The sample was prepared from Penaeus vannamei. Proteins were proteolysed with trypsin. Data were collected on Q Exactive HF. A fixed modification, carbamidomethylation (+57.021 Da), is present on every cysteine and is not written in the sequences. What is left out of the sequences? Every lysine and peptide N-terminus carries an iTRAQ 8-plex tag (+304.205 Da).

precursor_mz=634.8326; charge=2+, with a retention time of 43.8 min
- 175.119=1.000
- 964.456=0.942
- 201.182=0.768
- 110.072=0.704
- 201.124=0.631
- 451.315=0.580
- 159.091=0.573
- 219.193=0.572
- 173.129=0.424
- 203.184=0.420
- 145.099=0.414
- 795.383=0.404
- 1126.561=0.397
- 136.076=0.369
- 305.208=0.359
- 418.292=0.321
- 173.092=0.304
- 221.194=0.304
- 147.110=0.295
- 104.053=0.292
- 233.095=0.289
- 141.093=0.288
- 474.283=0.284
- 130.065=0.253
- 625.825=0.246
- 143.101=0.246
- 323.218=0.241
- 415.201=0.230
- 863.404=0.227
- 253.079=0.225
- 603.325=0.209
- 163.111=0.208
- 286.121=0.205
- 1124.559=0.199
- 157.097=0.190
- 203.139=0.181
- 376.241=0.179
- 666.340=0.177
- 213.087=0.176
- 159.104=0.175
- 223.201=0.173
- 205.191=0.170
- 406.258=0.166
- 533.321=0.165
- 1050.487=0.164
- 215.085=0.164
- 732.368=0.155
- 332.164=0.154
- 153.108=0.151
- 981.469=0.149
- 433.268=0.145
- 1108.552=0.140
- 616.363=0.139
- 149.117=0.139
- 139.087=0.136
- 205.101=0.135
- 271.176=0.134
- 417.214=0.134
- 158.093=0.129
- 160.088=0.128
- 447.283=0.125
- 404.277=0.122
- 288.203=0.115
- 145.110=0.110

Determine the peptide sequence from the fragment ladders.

Neutral precursor mass: 1267.651 Da, from m/z 634.8326 at charge 2+.

For the y series, read from the C-terminus and start from water plus a proton (19.018):
y1 175.119: +156.101 = R
y2 288.203: +113.084 = L/I
y3 474.283: +186.080 = W
y4 603.325: +129.042 = E
y5 732.368: +129.043 = E
y6 863.404: +131.036 = M
Step from the final y ion to the whole peptide (MH+): 405.25 = T with the terminal +304.21

Take a proton (1.007) as the start and read the b series from the N-terminus:
b1 406.258: +405.251 = T with the terminal +304.21
b3 666.340: +260.082 = a gap that may be E + M (this step gives no order)
b4 795.383: +129.043 = E
b5 981.469: +186.086 = W
From: last b ion; to: whole peptide (MH+ - H2O); difference: 269.18 = a gap that may be L/I + R (this step gives no order)

The match is TMEEWLR (calculated mass 1267.654 Da). The masses do not tell L from I, so that choice is not read from the ladders.

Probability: 99%
Annotation: imm M = 104.053, y1-NH3 = 158.093, imm W = 159.091, y1 = 175.119, y2-NH3 = 271.176, y2 = 288.203, b1 = 406.258, y3 = 474.283, y4 = 603.325, precursor-H2O^2 = 625.825, b3 = 666.340, y5 = 732.368, b4 = 795.383, y6 = 863.404, b5 = 981.469